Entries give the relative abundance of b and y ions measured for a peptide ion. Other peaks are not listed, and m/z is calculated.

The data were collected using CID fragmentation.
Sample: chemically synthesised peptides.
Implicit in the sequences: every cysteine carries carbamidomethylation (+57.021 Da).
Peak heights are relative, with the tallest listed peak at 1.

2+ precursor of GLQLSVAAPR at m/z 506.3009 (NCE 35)
171.1128/0.02 "b(2)"
175.1190/0.03 "y(1)"
272.1717/0.51 "y(2)"
299.1714/0.16 "b(3)"
300.6768/0.02 "y(6)^2"
343.2088/1.00 "y(3)"
412.2554/0.30 "b(4)"
414.2459/0.65 "y(4)"
421.2481/0.35 "y(8)^2"
499.2875/0.11 "b(5)"
513.3143/0.27 "y(5)"
598.3559/0.29 "b(6)"
600.3464/0.42 "y(6)"
669.3930/0.72 "b(7)"
713.4304/0.29 "y(7)"
740.4301/0.43 "b(8)"
837.4828/0.01 "b(9)"
841.4890/0.04 "y(8)"

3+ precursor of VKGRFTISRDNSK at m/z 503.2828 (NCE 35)
147.1128/0.02 "y(1)"
228.1707/0.03 "b(2)"
234.1448/0.03 "y(2)"
294.6844/0.01 "b(5)^2"
345.2083/0.04 "b(6)^2"
348.1878/0.16 "y(3)"
353.6776/0.02 "y(6)^2"
401.7503/0.08 "b(7)^2"
410.2196/0.31 "y(7)^2"
441.2932/0.06 "b(4)"
445.2664/0.11 "b(8)^2"
460.7434/0.10 "y(8)^2"
463.2147/0.10 "y(4)"
523.3169/0.06 "b(9)^2"
534.2776/0.03 "y(9)^2"
580.8304/0.46 "b(10)^2"
588.3616/0.03 "b(5)"
612.3282/0.03 "y(10)^2"
619.3158/0.05 "y(5)"
637.8518/0.29 "b(11)^2"
640.8389/1.00 "y(11)^2"
681.3679/0.41 "b(12)^2"
689.4093/0.13 "b(6)"
704.8864/0.72 "y(12)^2"
706.3478/0.22 "y(6)"
802.4934/0.03 "b(7)"
819.4319/0.23 "y(7)"

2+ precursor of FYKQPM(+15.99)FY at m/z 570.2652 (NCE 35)
182.0812/0.07 "y(1)"
284.1499/0.06 "b(4)^2"
311.1390/0.18 "b(2)"
329.1496/0.18 "y(2)"
406.1940/0.04 "b(6)^2"
415.1993/0.08 "y(6)^2"
439.2340/0.10 "b(3)"
476.1850/0.04 "y(3)"
479.7282/1.00 "b(7)^2"
496.7310/0.08 "y(7)^2"
664.3453/0.03 "b(5)"
701.2963/0.11 "y(5)"
811.3807/0.29 "b(6)"
829.3913/0.96 "y(6)"
958.4492/0.19 "b(7)"
992.4546/0.10 "y(7)"

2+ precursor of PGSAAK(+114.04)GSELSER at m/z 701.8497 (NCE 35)
242.1135/0.04 "b(3)"
304.1616/0.03 "y(2)"
313.1506/0.04 "b(4)"
313.6665/0.03 "b(6)^2"
384.1878/0.06 "b(5)"
385.6932/0.03 "b(8)^2"
391.1936/0.12 "y(3)"
504.2776/0.17 "y(4)"
510.2594/0.05 "y(8)^2"
545.7780/0.07 "y(9)^2"
581.2966/0.03 "y(10)^2"
624.8126/0.10 "y(11)^2"
626.3256/0.35 "b(6)"
633.3203/0.08 "y(5)"
653.3233/0.08 "y(12)^2"
683.3471/0.12 "b(7)"
720.3522/0.12 "y(6)"
770.3792/0.03 "b(8)"
777.3737/1.00 "y(7)"
899.4218/0.07 "b(9)"
1012.5058/0.08 "b(10)"
1019.5116/0.29 "y(8)"
1090.5487/0.24 "y(9)"
1099.5378/0.02 "b(11)"
1161.5858/0.06 "y(10)"
1228.5804/0.04 "b(12)"
1248.6179/0.03 "y(11)"
1305.6393/0.03 "y(12)"

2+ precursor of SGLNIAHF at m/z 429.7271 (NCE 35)
145.0608/0.05 "b(2)"
166.0863/0.06 "y(1)"
244.1368/0.02 "y(4)^2"
258.1448/0.25 "b(3)"
301.1583/0.02 "y(5)^2"
303.1452/0.15 "y(2)"
347.1876/0.05 "b(7)^2"
357.7003/0.46 "y(6)^2"
372.1878/0.24 "b(4)"
374.1823/0.89 "y(3)"
386.2110/0.05 "y(7)^2"
485.2718/0.31 "b(5)"
487.2664/0.42 "y(4)"
556.3090/0.06 "b(6)"
601.3093/1.00 "y(5)"
693.3679/0.09 "b(7)"
714.3933/0.19 "y(6)"
771.4148/0.04 "y(7)"

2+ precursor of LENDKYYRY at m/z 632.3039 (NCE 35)
243.1339/0.13 "b(2)"
338.1823/0.13 "y(2)"
357.1768/0.04 "b(3)"
396.7056/0.09 "y(5)^2"
454.2191/0.06 "y(6)^2"
472.2038/0.19 "b(4)"
501.2456/0.42 "y(3)"
511.2405/1.00 "y(7)^2"
541.7669/0.28 "b(8)^2"
575.7618/0.16 "y(8)^2"
600.2988/0.05 "b(5)"
664.3090/0.99 "y(4)"
763.3621/0.13 "b(6)"
792.4039/0.50 "y(5)"
907.4308/0.20 "y(6)"
926.4254/0.05 "b(7)"
1021.4738/0.36 "y(7)"
1150.5164/0.03 "y(8)"

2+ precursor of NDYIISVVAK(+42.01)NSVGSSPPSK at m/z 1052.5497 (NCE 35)
331.1976/0.04 "y(3)"
393.1405/0.05 "b(3)"
428.2504/1.00 "y(4)"
480.2433/0.02 "y(10)^2"
506.2245/0.06 "b(4)"
515.2824/0.25 "y(5)"
565.2960/0.03 "y(11)^2"
602.3144/0.16 "y(6)"
619.3086/0.06 "b(5)"
630.3351/0.03 "b(11)^2"
650.3488/0.01 "y(13)^2"
659.3359/0.46 "y(7)"
673.8512/0.12 "b(12)^2"
699.8830/0.02 "y(14)^2"
706.3406/0.04 "b(6)"
723.3854/0.02 "b(13)^2"
743.3990/0.02 "y(15)^2"
758.4043/0.17 "y(8)"
795.4121/0.02 "b(15)^2"
799.9410/0.01 "y(16)^2"
805.4091/0.08 "b(7)"
838.9282/0.02 "b(16)^2"
845.4363/0.23 "y(9)"
856.4831/0.01 "y(17)^2"
887.4545/0.08 "b(17)^2"
904.4775/0.13 "b(8)"
935.9809/0.02 "b(18)^2"
959.4792/0.50 "y(10)"
975.5146/0.11 "b(9)"
979.4969/0.04 "b(19)^2"
995.5282/0.01 "y(19)^2"
1129.5848/0.28 "y(11)"
1145.6201/0.26 "b(10)"
1200.6219/0.38 "y(12)"
1259.6631/0.15 "b(11)"
1299.6903/0.38 "y(13)"
1346.6951/0.23 "b(12)"
1398.7587/0.12 "y(14)"
1445.7634/0.13 "b(13)"
1485.7908/0.24 "y(15)"
1502.7849/0.27 "b(14)"
1589.8170/0.27 "b(15)"
1598.8748/0.07 "y(16)"
1676.8490/0.50 "b(16)"
1711.9589/0.02 "y(17)"
1957.9866/0.03 "b(19)"

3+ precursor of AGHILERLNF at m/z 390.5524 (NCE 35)
166.0863/0.14 "y(1)"
379.2088/0.07 "b(4)"
445.7640/0.09 "b(8)^2"
502.7854/1.00 "b(9)^2"
549.3143/0.05 "y(4)"
678.3569/0.02 "y(5)"

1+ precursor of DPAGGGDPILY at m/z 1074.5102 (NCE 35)
455.1885/0.13 "b(6)"
505.3021/0.12 "y(4)"
570.2155/0.21 "b(7)"
667.2682/0.01 "b(8)"
734.3719/0.03 "y(7)"
780.3522/0.39 "b(9)"
791.3934/0.11 "y(8)"
862.4305/0.05 "y(9)"
893.4363/1.00 "b(10)"
959.4833/0.03 "y(10)"

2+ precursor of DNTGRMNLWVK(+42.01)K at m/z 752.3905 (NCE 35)
317.2183/0.32 "y(2)"
416.2867/0.13 "y(3)"
544.2474/0.05 "b(5)"
587.3317/0.04 "y(9)^2"
594.2849/0.02 "b(10)^2"
602.3661/0.17 "y(4)"
637.8555/0.06 "y(10)^2"
675.2879/0.04 "b(6)"
679.3377/0.09 "b(11)^2"
694.8770/1.00 "y(11)^2"
715.4501/0.07 "y(5)"
789.3308/0.06 "b(7)"
829.4930/0.03 "y(6)"
902.4149/0.25 "b(8)"
960.5335/0.05 "y(7)"
1088.4941/0.38 "b(9)"
1173.6561/0.02 "y(9)"
1187.5626/0.76 "b(10)"
1357.6681/0.29 "b(11)"

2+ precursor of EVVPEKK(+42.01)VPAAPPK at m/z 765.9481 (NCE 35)
229.1183/0.02 "b(2)"
244.1656/0.02 "y(2)"
341.2183/0.26 "y(3)"
412.2554/0.03 "y(4)"
483.2926/0.01 "y(5)"
489.3108/0.05 "y(9)^2"
524.8055/0.02 "b(9)^2"
554.2820/0.01 "b(5)"
580.3453/0.16 "y(6)"
595.8426/0.04 "b(11)^2"
602.3585/1.00 "y(11)^2"
651.8926/0.13 "y(12)^2"
679.4138/0.06 "y(7)"
682.3770/0.02 "b(6)"
701.4268/0.07 "y(13)^2"
849.5193/0.09 "y(8)"
852.4825/0.02 "b(7)"
951.5510/0.08 "b(8)"
977.6143/0.05 "y(9)"
1106.6569/0.02 "y(10)"
1119.6409/0.04 "b(10)"
1190.6780/0.22 "b(11)"
1203.7096/0.24 "y(11)"